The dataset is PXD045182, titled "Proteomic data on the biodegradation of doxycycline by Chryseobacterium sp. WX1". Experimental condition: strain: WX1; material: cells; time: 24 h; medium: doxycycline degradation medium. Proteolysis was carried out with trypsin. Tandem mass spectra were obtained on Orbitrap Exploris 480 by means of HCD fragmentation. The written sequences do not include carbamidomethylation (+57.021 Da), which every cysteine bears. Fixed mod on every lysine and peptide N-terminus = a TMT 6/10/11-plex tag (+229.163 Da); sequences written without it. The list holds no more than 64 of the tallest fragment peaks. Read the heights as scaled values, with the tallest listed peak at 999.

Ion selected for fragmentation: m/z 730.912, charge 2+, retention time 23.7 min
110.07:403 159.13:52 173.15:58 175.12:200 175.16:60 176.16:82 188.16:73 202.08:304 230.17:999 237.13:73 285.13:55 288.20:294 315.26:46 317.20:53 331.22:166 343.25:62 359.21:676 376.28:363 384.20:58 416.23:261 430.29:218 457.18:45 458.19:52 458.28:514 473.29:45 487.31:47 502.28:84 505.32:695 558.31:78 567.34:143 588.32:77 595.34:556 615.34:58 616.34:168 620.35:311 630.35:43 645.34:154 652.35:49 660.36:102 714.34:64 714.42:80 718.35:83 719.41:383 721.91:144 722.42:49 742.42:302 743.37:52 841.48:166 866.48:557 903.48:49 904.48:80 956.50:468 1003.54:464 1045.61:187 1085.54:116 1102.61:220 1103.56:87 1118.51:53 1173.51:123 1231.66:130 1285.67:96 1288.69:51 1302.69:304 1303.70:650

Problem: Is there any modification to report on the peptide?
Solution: The answer is no.

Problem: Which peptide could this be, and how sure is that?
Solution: EVHFVDEK
Probability correct: 0.99

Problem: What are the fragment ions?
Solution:
110.07	immonium H
230.17	intact tag
237.13	internal VH
285.13	internal HF
331.22	a1
359.21	b1
376.28	y1
384.20	internal VHF
430.29	a2
458.28	b2
487.31	y2-H2O
502.28	y6++
505.32	y2
567.34	a3
595.34	b3
620.35	y3
714.42	a4
719.41	y4
721.91	prec-H2O++
742.42	b4
841.48	b5
866.48	y5
956.50	b6
1003.54	y6
1085.54	b7
1102.61	y7

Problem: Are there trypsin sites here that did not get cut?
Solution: Missed cleavages: none.

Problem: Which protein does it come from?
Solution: LTA synthase family protein (EG352_10815, A0AAD0YVJ6, Chryseobacterium indologenes), residues 245 to 252; number of other genes with the same peptide: 4.

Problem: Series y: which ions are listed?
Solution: y1, y2, y3, y4, y5, y6 and y7.

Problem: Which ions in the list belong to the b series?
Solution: b1, b2, b3, b4, b5, b6 and b7.